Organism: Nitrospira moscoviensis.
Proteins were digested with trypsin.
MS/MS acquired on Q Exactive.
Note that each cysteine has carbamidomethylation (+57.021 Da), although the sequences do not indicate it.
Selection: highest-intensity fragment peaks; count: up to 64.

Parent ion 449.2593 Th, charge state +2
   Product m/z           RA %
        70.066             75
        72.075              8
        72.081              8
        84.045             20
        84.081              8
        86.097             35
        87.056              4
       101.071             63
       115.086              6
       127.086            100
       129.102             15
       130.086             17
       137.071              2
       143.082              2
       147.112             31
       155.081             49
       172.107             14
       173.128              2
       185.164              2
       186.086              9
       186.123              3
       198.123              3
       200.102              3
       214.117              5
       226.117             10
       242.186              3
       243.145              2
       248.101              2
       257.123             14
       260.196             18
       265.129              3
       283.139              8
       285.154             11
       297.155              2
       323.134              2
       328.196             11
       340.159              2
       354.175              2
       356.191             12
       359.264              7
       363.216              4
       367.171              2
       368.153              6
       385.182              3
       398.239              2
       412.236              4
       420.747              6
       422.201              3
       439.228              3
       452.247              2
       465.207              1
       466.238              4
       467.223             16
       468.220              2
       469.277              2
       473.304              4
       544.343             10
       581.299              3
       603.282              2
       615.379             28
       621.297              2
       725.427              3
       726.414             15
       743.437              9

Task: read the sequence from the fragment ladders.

Given a precursor m/z of 449.2593 and a charge of 2+, the neutral mass equals 896.504 Da.

y-ion ladder, read starting at the C-terminus, from H2O plus a proton (19.018):
y1 147.112: +128.094 = K
y2 260.196: +113.084 = L/I
y3 359.264: +99.068 = V
y4 473.304: +114.040 = N
y5 544.343: +71.039 = A
y6 615.379: +71.036 = A
y7 743.437: +128.058 = Q
From: last y ion; to: whole peptide (MH+); difference: 154.07 = a gap (could be G + P, in either order)

Series: b; read from: N-terminus; start: a proton (1.007):
b2 155.081: +154.074 = a gap (could be G + P, in either order)
b3 283.139: +128.058 = Q
b4 354.175: +71.036 = A

Putting the steps together: (154.074 Da)QAANVLK. This is not a full sequence. Any L could be I.

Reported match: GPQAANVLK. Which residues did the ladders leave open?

154.074 Da is GP, whose residues add up to 154.074.
Its calculated mass is 896.508 Da, and the precursor gives 896.504.

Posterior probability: 0.99
Peak identities:
70.066: immonium P
72.081: immonium V
84.045: immonium Q-NH3
84.081: immonium K-NH3
86.097: immonium L/I
87.056: immonium N
101.071: immonium Q
115.086: int(AA-CO)
127.086: a2
129.102: y1-H2O
130.086: y1-NH3
137.071: b2-H2O
143.082: int(AA)
147.112: y1
155.081: b2
172.107: int(QA-CO)
186.086: int(AN)
186.123: int(NV-CO)
198.123: int(PQ-CO)
200.102: int(QA)
214.117: int(NV)
226.117: int(PQ)
242.186: y2-H2O
257.123: int(AAN)
260.196: y2
265.129: b3-H2O
283.139: b3
285.154: int(ANV)
297.155: int(PQA)
354.175: b4
356.191: int(AANV)
359.264: y3
385.182: int(QAAN)
398.239: int(ANVL)
412.236: y8-NH3 2+
420.747: y8 2+
473.304: y4
544.343: y5
581.299: int(PQAANV)
615.379: y6
621.297: b7-NH3
726.414: y7-NH3
743.437: y7